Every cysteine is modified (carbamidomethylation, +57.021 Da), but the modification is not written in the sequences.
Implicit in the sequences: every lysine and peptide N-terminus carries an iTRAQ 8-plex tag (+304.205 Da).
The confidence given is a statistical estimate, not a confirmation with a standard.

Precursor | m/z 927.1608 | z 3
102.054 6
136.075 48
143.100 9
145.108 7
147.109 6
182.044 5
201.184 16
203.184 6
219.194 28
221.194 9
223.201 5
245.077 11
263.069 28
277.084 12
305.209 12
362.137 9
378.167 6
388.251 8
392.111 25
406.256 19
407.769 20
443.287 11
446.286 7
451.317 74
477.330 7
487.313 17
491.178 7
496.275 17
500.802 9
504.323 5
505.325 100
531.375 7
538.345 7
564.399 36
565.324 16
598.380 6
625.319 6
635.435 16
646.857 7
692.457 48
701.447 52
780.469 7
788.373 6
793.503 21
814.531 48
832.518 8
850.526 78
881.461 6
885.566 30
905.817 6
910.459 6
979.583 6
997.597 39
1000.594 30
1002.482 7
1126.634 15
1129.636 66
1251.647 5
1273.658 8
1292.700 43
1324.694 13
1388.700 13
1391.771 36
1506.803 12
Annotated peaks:
451.317,y1
564.399,y2
635.435,y3
692.457,y4
793.503,y5
850.526,y6
997.597,y7
1126.634,y8
1273.658,y9
1388.700,y10
406.256,b1
505.325,b2
701.447,b4
814.531,b5
885.566,b6
1000.594,b7
1129.636,b8
1292.700,b9
1391.771,b10
1506.803,b11
388.251,y5-H2O++
832.518,y6-H2O
979.583,y7-H2O
1324.694,y10-CH4SO
487.313,b2-H2O
477.330,a2
245.077,internal DE
263.069,internal DM(+15.99)
277.084,internal M(+15.99)E
362.137,internal VDM(+15.99)
378.167,internal YVD
392.111,internal DM(+15.99)E
491.178,internal VDM(+15.99)E
496.275,internal PVIAD
625.319,internal PVIADE
102.054,imm(E)
136.075,imm(Y)
305.209,tag ion
Leading candidate: TVPVIADEYVDM(+15.99)EFGTGALK
Confidence: 0.99
Mods: oxidation on M12
Formula: C111[13C]14H199N27[15N]2O39S
Precursor mass error: -0.2 ppm
Share of listed intensity explained: 82%
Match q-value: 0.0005
Protein's organism: Phaeodactylum tricornutum
Neutral mass: 2778.461 Da
Residues the ladder does not order: P3-V4

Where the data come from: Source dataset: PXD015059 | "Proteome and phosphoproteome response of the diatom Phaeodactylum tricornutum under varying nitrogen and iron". The sample material stems from Phaeodactylum tricornutum. Recorded for this sample: material: cells. Digestion of the proteins employed trypsin. Analysis was carried out on LTQ Orbitrap Velos.